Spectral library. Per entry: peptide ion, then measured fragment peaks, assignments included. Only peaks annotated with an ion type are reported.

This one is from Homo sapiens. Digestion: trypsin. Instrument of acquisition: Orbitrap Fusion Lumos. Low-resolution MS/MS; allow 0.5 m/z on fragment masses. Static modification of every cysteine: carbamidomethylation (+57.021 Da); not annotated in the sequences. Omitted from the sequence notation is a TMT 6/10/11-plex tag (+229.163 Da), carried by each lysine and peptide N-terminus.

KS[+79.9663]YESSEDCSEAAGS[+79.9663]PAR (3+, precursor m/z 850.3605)
328.99	21	b(2)-H3PO4++
343.19	39	y(3)
410.43	32	b(3)-H3PO4++
469.26	20	y(5)-H3PO4
475.02	20	b(4)-H3PO4++
524.07	44	b(4)++
540.37	15	y(6)-H3PO4
611.31	22	y(7)-H3PO4
675.23	23	b(7)++
684.17	72	b(8)-H3PO4++
733.12	100	b(8)++
872.29	29	b(11)-H3PO4++
987.42	20	y(10)-H3PO4
988.44	13	y(10)-H3PO4 iso1
1055.01	50	b(15)-H3PO4++
1085.39	15	y(10)
1102.55	10	y(11)-H3PO4
Confidence in the match: probable, 95%